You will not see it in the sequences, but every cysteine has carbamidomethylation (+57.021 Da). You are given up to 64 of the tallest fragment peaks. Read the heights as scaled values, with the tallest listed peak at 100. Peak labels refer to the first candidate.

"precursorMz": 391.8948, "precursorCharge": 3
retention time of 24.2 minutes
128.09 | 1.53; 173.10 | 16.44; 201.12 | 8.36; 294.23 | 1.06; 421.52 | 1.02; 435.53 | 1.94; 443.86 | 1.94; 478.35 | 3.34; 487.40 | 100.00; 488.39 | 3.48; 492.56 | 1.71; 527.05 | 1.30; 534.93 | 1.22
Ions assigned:
| m/z | ion |
|---|---|
| 201.12 | b2 +SL |
| 478.35 | y8-H2O++ |
| 173.10 | a2 |
| 487.40 | y4 or y8++ |
Proposed peptide: SLLMEIQALR
Probability correct: 35%
Not ruled out: another sequence or form (65%)

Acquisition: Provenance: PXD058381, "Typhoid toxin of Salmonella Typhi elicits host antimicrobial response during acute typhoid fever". Sample from Homo sapiens. Experimental condition: material: blood plasma, immunodepleted of 14 abundant proteins. Proteins were cut into peptides with trypsin. Instrument: LTQ Orbitrap Elite (fragmentation by CID). Expect fragment mass errors of up to 0.5 m/z.